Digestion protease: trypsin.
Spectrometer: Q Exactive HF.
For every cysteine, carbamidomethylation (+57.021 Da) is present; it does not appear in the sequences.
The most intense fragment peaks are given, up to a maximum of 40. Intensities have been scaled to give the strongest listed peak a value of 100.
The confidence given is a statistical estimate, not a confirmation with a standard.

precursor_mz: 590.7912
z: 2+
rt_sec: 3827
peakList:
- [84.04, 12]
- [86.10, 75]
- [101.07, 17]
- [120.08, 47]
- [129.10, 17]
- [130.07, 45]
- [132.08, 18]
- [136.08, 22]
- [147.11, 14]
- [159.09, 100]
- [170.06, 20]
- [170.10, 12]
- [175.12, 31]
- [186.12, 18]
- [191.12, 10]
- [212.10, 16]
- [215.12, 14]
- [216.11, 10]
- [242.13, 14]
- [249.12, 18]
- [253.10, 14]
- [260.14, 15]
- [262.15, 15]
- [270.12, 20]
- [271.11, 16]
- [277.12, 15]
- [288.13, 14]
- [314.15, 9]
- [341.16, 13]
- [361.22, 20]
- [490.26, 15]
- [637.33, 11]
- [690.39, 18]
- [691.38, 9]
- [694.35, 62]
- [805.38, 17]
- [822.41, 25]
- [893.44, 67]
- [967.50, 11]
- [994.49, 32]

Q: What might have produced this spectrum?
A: WTAQGFEVSR (99%)

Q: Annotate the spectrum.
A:
* 175.12 = y1
* 262.15 = y2
* 361.22 = y3
* 490.26 = y4
* 637.33 = y5
* 694.35 = y6
* 822.41 = y7
* 893.44 = y8
* 994.49 = y9
* 288.13 = b2
* 805.38 = y7-NH3
* 270.12 = b2-H2O
* 341.16 = b3-H2O
* 260.14 = a2
* 249.12 = int. FE-CO
* 277.12 = int. FE
* 84.04 = imm(E-H2O)
* 101.07 = imm(Q)
* 120.08 = imm(F)
* 159.09 = imm(W)

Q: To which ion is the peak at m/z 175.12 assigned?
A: m/z 175.12: y1, the last residue (R), charge 1+.

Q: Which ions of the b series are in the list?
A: b2.

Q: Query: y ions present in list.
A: y1, y2, y3, y4, y5, y6, y7, y8 and y9.